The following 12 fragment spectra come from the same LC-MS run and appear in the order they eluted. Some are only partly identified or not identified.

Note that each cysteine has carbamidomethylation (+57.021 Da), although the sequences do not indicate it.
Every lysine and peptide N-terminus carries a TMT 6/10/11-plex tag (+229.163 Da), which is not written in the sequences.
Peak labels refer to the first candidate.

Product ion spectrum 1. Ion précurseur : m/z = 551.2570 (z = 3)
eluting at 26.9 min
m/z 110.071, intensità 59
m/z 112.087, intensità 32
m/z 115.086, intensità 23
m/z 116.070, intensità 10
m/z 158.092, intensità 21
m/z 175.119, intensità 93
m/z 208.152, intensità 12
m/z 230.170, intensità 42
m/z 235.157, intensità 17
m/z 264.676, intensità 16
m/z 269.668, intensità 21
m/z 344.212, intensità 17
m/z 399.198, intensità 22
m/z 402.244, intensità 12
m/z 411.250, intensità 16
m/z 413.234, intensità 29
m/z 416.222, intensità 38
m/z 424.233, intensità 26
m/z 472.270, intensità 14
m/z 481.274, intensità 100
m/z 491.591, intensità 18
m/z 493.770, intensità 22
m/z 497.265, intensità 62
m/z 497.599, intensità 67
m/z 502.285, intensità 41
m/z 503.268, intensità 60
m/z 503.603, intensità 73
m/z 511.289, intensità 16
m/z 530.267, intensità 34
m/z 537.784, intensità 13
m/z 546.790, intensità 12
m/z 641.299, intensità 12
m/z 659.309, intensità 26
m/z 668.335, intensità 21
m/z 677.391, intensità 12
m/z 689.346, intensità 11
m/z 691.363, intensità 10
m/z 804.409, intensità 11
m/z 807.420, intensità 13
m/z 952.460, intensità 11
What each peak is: 175.119 (y1 +R), 416.222 (y4 +PGS), 530.267 (y5 +N), 659.309 (y6 +E), 952.460 (y9 +VGH), 158.092 (y1-NH3), 399.198 (y4-NH3), 641.299 (y6-H2O), 110.071 (immonium H), 112.087 (immonium R-NH3), 230.170 (whole tag)
Interpretation: M[Oxidation]RS[Phospho]VGHENPGSR, probability 0.90
Modifications: oxidation on M1 and phosphorylation on S3
Theoretical neutral mass: 1650.7500 Da
Mass error: -0.5 ppm
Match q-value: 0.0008
Taxon: Homo sapiens

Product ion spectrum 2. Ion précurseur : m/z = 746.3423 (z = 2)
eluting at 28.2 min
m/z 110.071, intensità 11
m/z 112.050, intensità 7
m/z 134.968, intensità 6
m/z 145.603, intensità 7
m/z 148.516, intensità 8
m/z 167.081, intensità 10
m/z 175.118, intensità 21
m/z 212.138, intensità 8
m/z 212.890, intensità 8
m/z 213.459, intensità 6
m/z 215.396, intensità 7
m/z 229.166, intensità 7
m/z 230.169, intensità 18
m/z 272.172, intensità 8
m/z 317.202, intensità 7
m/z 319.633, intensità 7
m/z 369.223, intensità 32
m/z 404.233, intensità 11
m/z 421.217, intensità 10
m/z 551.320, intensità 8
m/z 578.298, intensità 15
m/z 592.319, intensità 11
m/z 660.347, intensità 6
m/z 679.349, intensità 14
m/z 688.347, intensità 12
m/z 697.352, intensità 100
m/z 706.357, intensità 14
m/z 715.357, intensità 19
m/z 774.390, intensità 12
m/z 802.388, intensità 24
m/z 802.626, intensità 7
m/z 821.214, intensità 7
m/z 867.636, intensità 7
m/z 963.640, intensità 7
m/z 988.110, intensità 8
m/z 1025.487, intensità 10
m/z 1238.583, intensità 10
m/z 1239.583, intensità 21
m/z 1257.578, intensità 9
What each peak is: 175.118 (y1 +R), 272.172 (y2 +P), 369.223 (y3 +P), 317.202 (b1 +S), 404.233 (b2 +S), 578.298 (b4 +SS), 715.357 (b5 +H), 802.388 (b6 +S), 592.319 (y6-H3PO4), 679.349 (y7-H3PO4), 1025.487 (b9-H3PO4), 774.390 (a6), 697.352 (prec-H3PO4^2), 110.071 (immonium H), 230.169 (whole tag)
Interpretation: SSSSHSPGS[Phospho]PPR, probability 0.99
Modifications: phosphorylation on S9
Theoretical neutral mass: 1490.6718 Da
Mass error: -1.2 ppm
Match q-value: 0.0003
Taxon: Homo sapiens

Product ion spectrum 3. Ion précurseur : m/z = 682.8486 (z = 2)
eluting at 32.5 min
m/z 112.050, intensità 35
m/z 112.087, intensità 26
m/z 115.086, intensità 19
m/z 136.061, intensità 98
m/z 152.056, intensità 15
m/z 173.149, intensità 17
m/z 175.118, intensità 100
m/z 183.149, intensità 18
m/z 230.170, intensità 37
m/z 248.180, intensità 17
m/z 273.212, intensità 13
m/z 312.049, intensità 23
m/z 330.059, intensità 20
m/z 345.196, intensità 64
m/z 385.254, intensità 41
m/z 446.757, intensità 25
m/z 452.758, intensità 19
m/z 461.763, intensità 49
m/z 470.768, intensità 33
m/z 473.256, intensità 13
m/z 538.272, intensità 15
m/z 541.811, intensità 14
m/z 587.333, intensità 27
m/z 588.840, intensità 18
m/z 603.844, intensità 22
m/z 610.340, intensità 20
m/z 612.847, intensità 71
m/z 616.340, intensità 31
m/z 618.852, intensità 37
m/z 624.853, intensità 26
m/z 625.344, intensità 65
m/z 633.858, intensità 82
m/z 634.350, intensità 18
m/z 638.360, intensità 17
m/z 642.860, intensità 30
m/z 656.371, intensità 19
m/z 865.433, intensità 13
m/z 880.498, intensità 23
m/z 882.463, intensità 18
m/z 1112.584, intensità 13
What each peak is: 175.118 (y1 +R), 385.254 (y3 +PI), 345.196 (b1 +D), 473.256 (b2 +Q), 638.360 (y6-H3PO4), 461.763 (y8-H3PO4^2), 882.463 (b6-H3PO4), 633.858 (prec-H3PO4^2), 112.087 (immonium R-NH3), 230.170 (whole tag)
Interpretation: DQRPSS[Phospho]PIR, probability 0.90; DQRPS[Phospho]SPIR, probability 0.05
Modifications: phosphorylation on S6
Theoretical neutral mass: 1363.6812 Da
Mass error: +1.0 ppm
Taxon: Homo sapiens

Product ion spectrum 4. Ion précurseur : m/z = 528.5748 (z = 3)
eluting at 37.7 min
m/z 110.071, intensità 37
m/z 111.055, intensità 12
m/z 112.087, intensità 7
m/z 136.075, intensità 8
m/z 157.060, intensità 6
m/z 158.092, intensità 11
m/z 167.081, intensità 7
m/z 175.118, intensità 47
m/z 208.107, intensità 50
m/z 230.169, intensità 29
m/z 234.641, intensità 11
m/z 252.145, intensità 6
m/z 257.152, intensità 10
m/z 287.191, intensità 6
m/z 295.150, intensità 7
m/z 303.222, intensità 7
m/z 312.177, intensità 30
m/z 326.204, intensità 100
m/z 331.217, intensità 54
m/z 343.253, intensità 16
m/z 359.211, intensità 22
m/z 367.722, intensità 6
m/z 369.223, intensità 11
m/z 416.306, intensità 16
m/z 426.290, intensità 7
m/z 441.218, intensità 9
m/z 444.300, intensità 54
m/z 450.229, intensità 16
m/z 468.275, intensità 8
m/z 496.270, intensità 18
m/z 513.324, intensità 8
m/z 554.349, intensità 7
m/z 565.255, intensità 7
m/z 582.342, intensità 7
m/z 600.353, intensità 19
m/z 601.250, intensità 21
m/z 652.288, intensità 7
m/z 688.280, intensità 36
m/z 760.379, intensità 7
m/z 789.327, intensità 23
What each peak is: 175.118 (y1 +R), 312.177 (y2 +H), 441.218 (y3 +E), 601.250 (y4 +C), 688.280 (y5 +S), 789.327 (y6 +T), 331.217 (b1 +T), 444.300 (b2 +I), 158.092 (y1-NH3), 295.150 (y2-NH3), 426.290 (b2-H2O), 513.324 (b3-H2O), 600.353 (b4-H3PO4), 303.222 (a1), 416.306 (a2), 110.071 (immonium H), 112.087 (immonium R-NH3), 230.169 (whole tag)
Interpretation: TISS[Phospho]PTSCEHR, probability 0.70; TIS[Phospho]SPTSCEHR, probability 0.30
Taxon: Homo sapiens

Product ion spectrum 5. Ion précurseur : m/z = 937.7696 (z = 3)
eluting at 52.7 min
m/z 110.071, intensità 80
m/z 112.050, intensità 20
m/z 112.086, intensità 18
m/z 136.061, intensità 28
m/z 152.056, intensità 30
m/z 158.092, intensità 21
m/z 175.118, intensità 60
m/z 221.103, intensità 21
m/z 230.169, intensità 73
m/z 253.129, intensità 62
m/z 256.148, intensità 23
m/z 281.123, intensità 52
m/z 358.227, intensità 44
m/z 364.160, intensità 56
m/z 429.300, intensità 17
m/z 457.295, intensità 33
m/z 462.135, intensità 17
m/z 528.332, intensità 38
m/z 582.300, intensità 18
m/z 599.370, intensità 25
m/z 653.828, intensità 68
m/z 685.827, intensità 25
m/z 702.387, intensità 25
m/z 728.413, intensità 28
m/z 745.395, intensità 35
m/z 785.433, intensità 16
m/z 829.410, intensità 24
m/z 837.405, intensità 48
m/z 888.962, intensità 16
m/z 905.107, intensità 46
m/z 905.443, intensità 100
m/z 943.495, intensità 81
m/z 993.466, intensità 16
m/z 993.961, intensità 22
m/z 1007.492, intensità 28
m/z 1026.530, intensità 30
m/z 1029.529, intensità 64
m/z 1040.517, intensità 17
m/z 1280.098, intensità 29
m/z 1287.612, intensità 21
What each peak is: 175.118 (y1 +R), 702.387 (y7), 1029.529 (y10 +PTE), 1287.612 (y12 +EE), 837.405 (y15^2 +TER), 358.227 (b2 +GA), 457.295 (b3 +V), 528.332 (b4 +A), 599.370 (b5 +A), 728.413 (b6 +E), 785.433 (b7 +G), 158.092 (y1-NH3), 993.466 (y19-H3PO4^2), 1040.517 (b10-H3PO4), 429.300 (a3), 905.107 (prec-H3PO4^3), 112.086 (immonium R-NH3), 230.169 (whole tag), 905.443 (prec-H3PO4^3+i), 993.961 (y19-H3PO4^2+i)
Interpretation: GAVAAEGAS[Phospho]DTEREEPTESQGLAAR, probability 0.85; other, probability 0.15
Modifications: phosphorylation on S9
Theoretical neutral mass: 2810.2923 Da
Mass error: -1.9 ppm
Taxon: Homo sapiens

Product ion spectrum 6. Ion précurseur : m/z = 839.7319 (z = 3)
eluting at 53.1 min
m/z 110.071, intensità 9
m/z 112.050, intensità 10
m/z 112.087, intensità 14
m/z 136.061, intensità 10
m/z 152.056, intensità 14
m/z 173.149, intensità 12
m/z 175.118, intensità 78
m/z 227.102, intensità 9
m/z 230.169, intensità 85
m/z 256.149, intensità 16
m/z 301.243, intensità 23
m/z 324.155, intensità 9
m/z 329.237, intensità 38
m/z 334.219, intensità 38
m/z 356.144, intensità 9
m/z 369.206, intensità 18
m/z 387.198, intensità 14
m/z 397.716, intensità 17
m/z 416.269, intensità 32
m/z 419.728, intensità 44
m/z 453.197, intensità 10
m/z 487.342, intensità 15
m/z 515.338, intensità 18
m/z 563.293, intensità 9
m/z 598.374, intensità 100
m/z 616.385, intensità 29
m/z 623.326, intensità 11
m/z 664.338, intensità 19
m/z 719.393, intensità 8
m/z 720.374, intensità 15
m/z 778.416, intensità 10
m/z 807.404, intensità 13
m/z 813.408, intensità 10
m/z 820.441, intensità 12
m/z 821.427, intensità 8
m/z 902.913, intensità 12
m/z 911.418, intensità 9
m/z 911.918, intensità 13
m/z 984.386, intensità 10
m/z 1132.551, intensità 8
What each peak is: 175.118 (y1 +R), 387.198 (y3 +PD), 369.206 (y6^2 +PPR), 419.728 (y7^2 +T), 911.418 (y16^2), 329.237 (b1 +V), 416.269 (b2 +S), 515.338 (b3 +V), 623.326 (y5-NH3), 719.393 (y6-H2O), 720.374 (y6-NH3), 820.441 (y7-H2O), 821.427 (y7-NH3), 902.913 (y16-NH3^2), 598.374 (b4-H3PO4), 301.243 (a1), 487.342 (a3), 227.102 (internal PE), 324.155 (internal PPE), 356.144 (internal PEE), 453.197 (internal PPEE), 563.293 (internal PPRPD), 112.087 (immonium R-NH3), 230.169 (whole tag), 911.918 (y16^2+i)
Interpretation: VSVT[Phospho]PPEESQNSDTPPRPDR, probability 0.40; VSVTPPEES[Phospho]QNSDTPPRPDR, probability 0.25; VSVTPPEESQNS[Phospho]DTPPRPDR, probability 0.15; VSVTPPEESQNSDT[Phospho]PPRPDR, probability 0.05
Taxon: Homo sapiens

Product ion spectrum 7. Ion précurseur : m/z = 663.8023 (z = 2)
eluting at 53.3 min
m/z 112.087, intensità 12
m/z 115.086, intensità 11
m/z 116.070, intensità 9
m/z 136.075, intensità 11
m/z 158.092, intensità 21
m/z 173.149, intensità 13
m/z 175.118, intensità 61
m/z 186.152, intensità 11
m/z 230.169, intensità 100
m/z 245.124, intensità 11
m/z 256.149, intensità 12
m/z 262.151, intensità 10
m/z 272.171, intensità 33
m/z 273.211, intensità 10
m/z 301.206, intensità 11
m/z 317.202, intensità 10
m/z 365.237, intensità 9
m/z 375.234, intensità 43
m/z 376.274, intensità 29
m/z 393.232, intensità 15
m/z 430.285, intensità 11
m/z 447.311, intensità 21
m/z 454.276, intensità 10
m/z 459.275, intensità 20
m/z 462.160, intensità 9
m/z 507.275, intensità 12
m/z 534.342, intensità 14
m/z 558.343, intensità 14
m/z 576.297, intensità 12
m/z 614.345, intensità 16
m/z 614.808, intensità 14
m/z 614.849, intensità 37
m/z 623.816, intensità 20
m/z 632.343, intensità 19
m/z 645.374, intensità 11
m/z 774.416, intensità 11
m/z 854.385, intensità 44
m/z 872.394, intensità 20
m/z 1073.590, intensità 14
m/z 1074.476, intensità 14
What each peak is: 175.118 (y1 +R), 262.151 (y2 +S), 375.234 (y3 +I), 393.232 (b1 +Y), 507.275 (b2 +N), 158.092 (y1-NH3), 245.124 (y2-NH3), 576.297 (b3-H3PO4), 854.385 (b5-H3PO4), 365.237 (a1), 614.808 (prec-H3PO4^2), 112.087 (immonium R-NH3), 136.075 (immonium Y), 230.169 (whole tag)
Interpretation: YNS[Phospho]YDISR, probability 0.98
Modifications: phosphorylation on S3
Theoretical neutral mass: 1325.5856 Da
Mass error: +3.4 ppm
Taxon: Homo sapiens

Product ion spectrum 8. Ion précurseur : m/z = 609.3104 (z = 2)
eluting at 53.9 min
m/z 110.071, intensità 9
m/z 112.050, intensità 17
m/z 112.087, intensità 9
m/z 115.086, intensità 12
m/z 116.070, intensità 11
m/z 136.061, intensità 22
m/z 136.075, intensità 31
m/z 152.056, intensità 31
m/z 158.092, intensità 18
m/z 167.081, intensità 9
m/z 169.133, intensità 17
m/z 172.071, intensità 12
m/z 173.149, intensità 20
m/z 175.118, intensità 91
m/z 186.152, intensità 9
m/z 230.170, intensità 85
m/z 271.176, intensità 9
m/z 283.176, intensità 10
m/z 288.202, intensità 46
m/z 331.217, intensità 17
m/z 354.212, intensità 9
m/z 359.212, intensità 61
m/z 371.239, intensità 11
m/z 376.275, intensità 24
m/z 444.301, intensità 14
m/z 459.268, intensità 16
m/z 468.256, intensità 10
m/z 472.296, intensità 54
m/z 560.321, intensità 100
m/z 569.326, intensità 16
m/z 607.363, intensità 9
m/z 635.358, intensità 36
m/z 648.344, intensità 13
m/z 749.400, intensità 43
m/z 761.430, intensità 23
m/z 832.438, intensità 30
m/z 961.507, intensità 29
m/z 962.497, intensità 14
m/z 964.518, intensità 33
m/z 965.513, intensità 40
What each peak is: 175.118 (y1 +R), 288.202 (y2 +I), 359.212 (b1 +E), 472.296 (b2 +L), 635.358 (b3 +Y), 749.400 (b4 +N), 158.092 (y1-NH3), 271.176 (y2-NH3), 371.239 (y3-H3PO4), 648.344 (y5-H3PO4), 761.430 (y6-H3PO4), 832.438 (b5-H3PO4), 331.217 (a1), 444.301 (a2), 607.363 (a3), 560.321 (prec-H3PO4^2), 112.087 (immonium R-NH3), 136.075 (immonium Y), 230.170 (whole tag)
Interpretation: ELYNT[Phospho]IR, probability 0.90; EIYNT[Phospho]IR, probability 0.05
Modifications: phosphorylation on T5
Theoretical neutral mass: 1216.6056 Da
Mass error: +0.5 ppm

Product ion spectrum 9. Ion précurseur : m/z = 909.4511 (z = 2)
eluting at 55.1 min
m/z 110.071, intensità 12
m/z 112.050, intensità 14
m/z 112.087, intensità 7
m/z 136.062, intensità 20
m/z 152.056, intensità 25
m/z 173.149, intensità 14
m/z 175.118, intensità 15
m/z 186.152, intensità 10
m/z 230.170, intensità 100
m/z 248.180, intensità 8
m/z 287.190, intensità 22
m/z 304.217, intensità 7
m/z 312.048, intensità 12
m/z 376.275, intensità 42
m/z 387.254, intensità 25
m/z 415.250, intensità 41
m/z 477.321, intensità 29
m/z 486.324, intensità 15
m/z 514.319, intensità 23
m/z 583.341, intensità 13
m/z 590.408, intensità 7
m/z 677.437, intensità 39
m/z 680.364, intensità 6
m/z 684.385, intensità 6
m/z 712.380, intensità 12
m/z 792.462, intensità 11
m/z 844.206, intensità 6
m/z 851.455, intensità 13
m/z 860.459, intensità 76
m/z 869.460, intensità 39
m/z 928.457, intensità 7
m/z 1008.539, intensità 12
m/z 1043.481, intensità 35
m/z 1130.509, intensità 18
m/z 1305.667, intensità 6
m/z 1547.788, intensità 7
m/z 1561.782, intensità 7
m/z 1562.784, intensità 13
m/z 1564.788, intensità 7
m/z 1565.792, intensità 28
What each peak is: 376.275 (y1 +K), 477.321 (y2 +T), 590.408 (y3 +I), 677.437 (y4 +S), 792.462 (y5 +D), 1008.539 (y7 +SE), 287.190 (b1 +G), 415.250 (b2 +Q), 514.319 (b3 +V), 1305.667 (y10-H3PO4), 583.341 (b4-H3PO4), 712.380 (b5-H3PO4), 928.457 (b7-H3PO4), 1043.481 (b8-H3PO4), 1130.509 (b9-H3PO4), 387.254 (a2), 486.324 (a3), 860.459 (prec-H3PO4^2), 230.170 (whole tag)
Interpretation: GQVS[Phospho]ESEDSITK, probability 0.98
Modifications: phosphorylation on S4
Theoretical neutral mass: 1816.8861 Da
Mass error: +0.8 ppm
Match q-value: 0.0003
Taxon: Homo sapiens

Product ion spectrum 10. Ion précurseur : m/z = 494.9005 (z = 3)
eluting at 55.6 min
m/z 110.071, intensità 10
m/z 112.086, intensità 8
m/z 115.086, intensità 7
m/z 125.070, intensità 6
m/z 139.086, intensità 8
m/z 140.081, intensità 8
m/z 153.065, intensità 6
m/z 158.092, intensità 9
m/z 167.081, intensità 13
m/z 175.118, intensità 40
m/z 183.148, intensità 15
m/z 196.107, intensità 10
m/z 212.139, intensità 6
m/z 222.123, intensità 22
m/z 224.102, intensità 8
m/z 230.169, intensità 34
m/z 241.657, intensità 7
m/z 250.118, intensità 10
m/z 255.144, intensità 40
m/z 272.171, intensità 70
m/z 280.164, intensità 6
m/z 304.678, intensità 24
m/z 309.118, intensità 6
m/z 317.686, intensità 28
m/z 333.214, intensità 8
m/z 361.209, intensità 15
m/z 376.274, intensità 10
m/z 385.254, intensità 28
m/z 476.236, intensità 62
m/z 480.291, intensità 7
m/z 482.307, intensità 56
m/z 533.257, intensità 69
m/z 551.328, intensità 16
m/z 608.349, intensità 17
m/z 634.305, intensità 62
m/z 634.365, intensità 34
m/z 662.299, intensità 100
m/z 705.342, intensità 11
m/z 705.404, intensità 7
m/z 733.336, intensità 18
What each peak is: 175.118 (y1 +R), 272.171 (y2 +P), 385.254 (y3 +L), 482.307 (y4 +P), 241.657 (y4^2), 361.209 (b1 +M), 476.236 (b2 +D), 533.257 (b3 +G), 662.299 (b4 +E), 733.336 (b5 +A), 158.092 (y1-NH3), 255.144 (y2-NH3), 551.328 (y5-H3PO4), 333.214 (a1), 634.305 (a4), 705.342 (a5), 112.086 (immonium R-NH3), 230.169 (whole tag)
Interpretation: MDGEATS[Phospho]PLPR, probability 0.98
Modifications: phosphorylation on S7
Theoretical neutral mass: 1481.6788 Da
Mass error: +0.6 ppm
Taxon: Homo sapiens

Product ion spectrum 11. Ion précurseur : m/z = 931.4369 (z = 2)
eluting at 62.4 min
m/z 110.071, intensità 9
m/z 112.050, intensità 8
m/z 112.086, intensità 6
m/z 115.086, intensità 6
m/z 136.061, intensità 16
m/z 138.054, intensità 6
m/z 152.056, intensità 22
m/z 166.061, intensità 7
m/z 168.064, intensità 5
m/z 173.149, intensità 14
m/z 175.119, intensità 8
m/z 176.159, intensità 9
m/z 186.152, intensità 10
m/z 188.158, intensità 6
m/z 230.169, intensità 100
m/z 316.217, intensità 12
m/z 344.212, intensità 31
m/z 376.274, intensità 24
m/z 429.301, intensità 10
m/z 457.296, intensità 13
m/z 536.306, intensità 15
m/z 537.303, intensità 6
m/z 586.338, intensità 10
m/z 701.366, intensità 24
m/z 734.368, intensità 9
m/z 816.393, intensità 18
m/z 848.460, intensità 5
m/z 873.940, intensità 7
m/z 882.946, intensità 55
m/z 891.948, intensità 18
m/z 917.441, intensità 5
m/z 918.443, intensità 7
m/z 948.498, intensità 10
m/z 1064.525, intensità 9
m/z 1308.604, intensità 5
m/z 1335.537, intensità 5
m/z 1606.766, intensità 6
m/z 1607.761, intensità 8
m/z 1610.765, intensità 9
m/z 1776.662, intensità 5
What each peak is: 376.274 (y1 +K), 536.306 (y2 +C), 344.212 (b1 +N), 457.296 (b2 +L), 586.338 (b3 +E), 701.366 (b4 +D), 816.393 (b5 +D), 917.441 (b6 +T), 734.368 (y4-H3PO4), 948.498 (y6-H3PO4), 316.217 (a1), 429.301 (a2), 230.169 (whole tag)
Interpretation: NLEDDTLS[Phospho]ECK, probability 0.98
Modifications: phosphorylation on S8
Theoretical neutral mass: 1860.8582 Da
Mass error: +0.6 ppm
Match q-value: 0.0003
Taxon: Homo sapiens

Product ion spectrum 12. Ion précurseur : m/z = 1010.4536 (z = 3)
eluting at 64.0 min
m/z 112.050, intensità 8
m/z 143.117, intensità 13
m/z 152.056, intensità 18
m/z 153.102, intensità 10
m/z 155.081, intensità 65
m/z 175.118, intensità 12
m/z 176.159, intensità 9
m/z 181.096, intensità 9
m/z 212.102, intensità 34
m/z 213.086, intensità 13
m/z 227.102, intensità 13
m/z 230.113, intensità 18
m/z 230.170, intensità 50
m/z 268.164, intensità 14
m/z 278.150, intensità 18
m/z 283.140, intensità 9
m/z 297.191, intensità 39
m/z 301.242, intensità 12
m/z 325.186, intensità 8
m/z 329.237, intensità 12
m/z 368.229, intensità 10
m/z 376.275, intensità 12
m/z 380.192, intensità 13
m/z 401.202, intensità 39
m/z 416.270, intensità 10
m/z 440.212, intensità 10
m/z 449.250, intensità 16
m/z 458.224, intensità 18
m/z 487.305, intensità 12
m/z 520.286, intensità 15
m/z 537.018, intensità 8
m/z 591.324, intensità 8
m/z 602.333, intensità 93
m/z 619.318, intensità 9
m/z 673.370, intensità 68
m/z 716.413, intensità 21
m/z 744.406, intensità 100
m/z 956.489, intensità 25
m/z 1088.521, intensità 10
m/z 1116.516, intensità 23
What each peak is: 401.202 (y4), 458.224 (y5 +G), 329.237 (b1 +V), 416.270 (b2 +S), 487.305 (b3 +A), 602.333 (b4 +D), 673.370 (b5 +A), 744.406 (b6 +A), 956.489 (b8 +PD), 1116.516 (b9 +C), 440.212 (y5-H2O), 301.242 (a1), 716.413 (a6), 1088.521 (a9), 155.081 (internal PG), 212.102 (internal GPG), 213.086 (internal PD), 227.102 (internal PE), 268.164 (internal PGI), 283.140 (internal GPGA), 325.186 (internal GPGI), 380.192 (internal PGPGA), 230.170 (whole tag)
Interpretation: VSADAAPDCPETSNQT[Phospho]PPGPGAAAGPGID, probability 0.70; VSADAAPDCPETS[Phospho]NQTPPGPGAAAGPGID, probability 0.10; VSADAAPDCPET[Phospho]SNQTPPGPGAAAGPGID, probability 0.10
Taxon: Homo sapiens

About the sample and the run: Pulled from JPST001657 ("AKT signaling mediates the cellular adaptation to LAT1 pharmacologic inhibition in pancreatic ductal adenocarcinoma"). Material from Homo sapiens was analysed. The study asks how pancreatic cancer cells adapt to pharmacologic inhibition of the amino acid transporter LAT1. MIA PaCa-2 cells were treated with the LAT1 inhibitor JPH203, and a second experiment combined it with the AKT inhibitor MK-2206. Each experiment is one TMT-multiplexed set: the phosphoproteomics set was enriched by IMAC and run as several fractions, and the combination set was run as two runs. The proteins underwent trypsin digestion. What were the spectra measured on? Q Exactive.